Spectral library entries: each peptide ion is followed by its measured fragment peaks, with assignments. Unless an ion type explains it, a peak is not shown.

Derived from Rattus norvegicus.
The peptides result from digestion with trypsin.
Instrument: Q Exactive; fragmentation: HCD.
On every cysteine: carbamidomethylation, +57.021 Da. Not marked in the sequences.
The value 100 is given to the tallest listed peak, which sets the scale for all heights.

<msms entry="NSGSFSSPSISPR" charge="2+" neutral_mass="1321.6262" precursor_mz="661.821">
<x>174.088 175.119 185.056 202.083 259.105 656.374 743.406 830.436 977.505 1121.562</x>
<relInt>35 83 20 100 45 45 26 45 24 18</relInt>
<label>"a2" "y1" "b2-NH3" "b2" "b3" "y6" "y7" "y8" "y9" "y11"</label>
</msms>
P(correct): 99%

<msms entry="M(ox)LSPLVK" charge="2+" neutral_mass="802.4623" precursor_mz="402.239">
<x>147.113 197.128 233.132 246.181 261.128 284.160 298.175 359.266 370.239 397.243 456.316 494.300 525.339 543.349</x>
<relInt>100 22 58 70 24 17 27 16 23 12 36 26 11 46</relInt>
<label>"y1" "b2-CH4SO" "a2" "y2" "b2" "b3-CH4SO" "int LSP" "y3" "p-CH4SO^2+" "int SPLV" "y4" "b5-CH4SO" "y5-H2O" "y5"</label>
</msms>
P(correct): 99%

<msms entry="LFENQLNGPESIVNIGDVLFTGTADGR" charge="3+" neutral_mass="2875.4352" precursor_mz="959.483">
<x>200.139 214.119 228.134 232.141 233.165 261.159 400.183 519.253 576.273 632.304 677.321 728.361 745.390 824.389 842.406 859.431 916.448 937.471 1036.539 1151.569 1208.589 1211.575 1321.679 1325.639 1435.719</x>
<relInt>14 13 14 50 16 14 13 12 50 19 55 10 16 100 11 16 12 84 24 21 95 20 14 13 26</relInt>
<label>"int LN-CO" "int VN" "int LN" "y2" "a2" "b2" "int NIGD" "y5" "y6" "b5" "y7" "b6-NH3" "b6" "y8" "b7-NH3" "b7" "b8" "y9" "y10" "y11" "y12" "b11-H2O" "y13" "b12-NH3" "y14"</label>
</msms>
P(correct): 99%